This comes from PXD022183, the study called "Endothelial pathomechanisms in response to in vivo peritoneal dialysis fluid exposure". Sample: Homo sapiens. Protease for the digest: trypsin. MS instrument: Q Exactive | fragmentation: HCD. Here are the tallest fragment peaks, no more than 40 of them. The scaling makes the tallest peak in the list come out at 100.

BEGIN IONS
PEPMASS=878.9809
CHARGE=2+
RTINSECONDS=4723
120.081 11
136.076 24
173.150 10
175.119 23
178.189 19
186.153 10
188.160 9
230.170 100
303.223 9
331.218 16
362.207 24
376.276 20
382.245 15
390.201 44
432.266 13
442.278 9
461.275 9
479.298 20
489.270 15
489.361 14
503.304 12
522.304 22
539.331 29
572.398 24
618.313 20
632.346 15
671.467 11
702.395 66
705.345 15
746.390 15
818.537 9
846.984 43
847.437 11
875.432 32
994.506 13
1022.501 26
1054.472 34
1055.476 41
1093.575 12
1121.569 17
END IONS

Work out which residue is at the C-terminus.
Residue: lysine (K).

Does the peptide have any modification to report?
Yes. On the peptide: a TMT 6/10/11-plex tag on the N-terminus, oxidation on M9 and a TMT 6/10/11-plex tag on K11.

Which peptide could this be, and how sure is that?
[TMT6plex]-TTAENEFVM[Oxidation]LK[TMT6plex], high, 99%

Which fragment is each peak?
120.081 imm F, 230.170 cleaved tag, 303.223 a1, 331.218 b1, 376.276 y1, 432.266 b2, 489.361 y2, 503.304 b3, 572.398 y3-CH4SO, 632.346 b4, 671.467 y4-CH4SO, 746.390 b5, 818.537 y5-CH4SO, 846.984 p-CH4SO++, 847.437 a6, 875.432 b6, 994.506 a7, 1022.501 b7, 1093.575 a8, 1121.569 b8

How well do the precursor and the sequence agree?
The m/z should be 878.9814 in theory, so the error is -0.6 ppm.